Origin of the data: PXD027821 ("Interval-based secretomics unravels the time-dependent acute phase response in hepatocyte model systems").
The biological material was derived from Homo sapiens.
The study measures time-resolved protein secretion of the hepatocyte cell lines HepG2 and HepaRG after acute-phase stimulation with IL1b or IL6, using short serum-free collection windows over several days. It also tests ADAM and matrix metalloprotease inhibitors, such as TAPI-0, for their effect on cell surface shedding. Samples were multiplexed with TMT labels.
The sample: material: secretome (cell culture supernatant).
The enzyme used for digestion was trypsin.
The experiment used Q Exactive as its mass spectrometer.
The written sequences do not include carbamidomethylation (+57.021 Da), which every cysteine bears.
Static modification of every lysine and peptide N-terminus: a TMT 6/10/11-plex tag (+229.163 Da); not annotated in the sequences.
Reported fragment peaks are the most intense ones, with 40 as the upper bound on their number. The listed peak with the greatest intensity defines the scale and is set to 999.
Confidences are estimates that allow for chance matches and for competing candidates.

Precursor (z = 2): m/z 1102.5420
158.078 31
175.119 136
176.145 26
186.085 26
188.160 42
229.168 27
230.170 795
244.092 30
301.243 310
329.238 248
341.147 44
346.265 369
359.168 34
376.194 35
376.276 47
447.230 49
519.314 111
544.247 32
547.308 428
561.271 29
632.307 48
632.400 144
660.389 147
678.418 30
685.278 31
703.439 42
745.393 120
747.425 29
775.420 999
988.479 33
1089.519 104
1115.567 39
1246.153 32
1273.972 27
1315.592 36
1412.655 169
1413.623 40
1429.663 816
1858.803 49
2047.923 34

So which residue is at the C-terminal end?
Arginine (R)

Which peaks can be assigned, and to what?
y_1 175.119 | y_3 376.194 | y_4 447.230 | y_5 561.271 | y_6 632.307 | y_7 745.393 | y_9 988.479 | y_10 1089.519 | y_13 1429.663 | b_1 329.238 | b_2 547.308 | b_3 660.389 | b_4 775.420 | b_7 1115.567 | y_3-NH3 359.168 | y_5-NH3 544.247 | y_12-NH3 1315.592 | y_13-NH3 1412.655 | y_16-NH3 1858.803 | a_1 301.243 | a_2 519.314 | a_3 632.400 | a_4 747.425 | AN internal 186.085 | NE internal 244.092 | PNE internal 341.147 | PNETNE internal 685.278 | whole tag 230.170

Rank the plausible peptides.
VW[+31.9898]LDPNETNEIANANSR
Conf.: 90%
Lower-ranked matches: none in contention

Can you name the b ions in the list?
b1, b2, b3, b4 and b7.

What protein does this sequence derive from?
Large ribosomal subunit protein eL19 (RPL19, P84098), residues 22 to 38.

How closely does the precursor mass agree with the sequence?
The calculated value is m/z 1102.5427, and the resulting error is -0.6 ppm.

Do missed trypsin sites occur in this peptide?
No, none.